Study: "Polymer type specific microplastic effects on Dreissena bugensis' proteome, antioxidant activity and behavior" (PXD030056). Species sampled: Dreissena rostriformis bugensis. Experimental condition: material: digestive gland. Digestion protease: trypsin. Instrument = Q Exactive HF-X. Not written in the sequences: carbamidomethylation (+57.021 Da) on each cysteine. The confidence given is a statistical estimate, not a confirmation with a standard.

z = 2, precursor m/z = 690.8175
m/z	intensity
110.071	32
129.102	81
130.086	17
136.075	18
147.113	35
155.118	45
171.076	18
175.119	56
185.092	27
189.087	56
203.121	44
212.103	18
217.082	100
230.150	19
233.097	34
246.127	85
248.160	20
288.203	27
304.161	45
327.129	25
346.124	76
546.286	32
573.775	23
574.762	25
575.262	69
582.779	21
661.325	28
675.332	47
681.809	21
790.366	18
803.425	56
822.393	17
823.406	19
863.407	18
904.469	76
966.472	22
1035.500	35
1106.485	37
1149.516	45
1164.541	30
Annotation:
- b2, 217.082
- b3, 346.124
- y7, 904.469
- a2, 189.087
- y6, 803.425
- y1, 175.119
- y5, 675.332
- y2, 304.161
- y8, 1035.500
- int. MT, 233.097
- y4, 546.286
- y9, 1164.541
- y9-H2O²⁺, 573.775
- y9²⁺, 582.779
- precursor-H2O²⁺, 681.809
- int. TK, 230.150
Ranking:
- SEEMTKELEER | secure
Modifications: none
Chemical formula: C55H93N15O24S
Error: -2.5 ppm
Intensity explained: 48%
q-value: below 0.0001
Protein match: Stathmin (DPMN_091317, A0A9D4KZB6)
Precursor neutral mass: 1379.620 Da
Order not fixed by the main ion series: S1-E2, L8-E9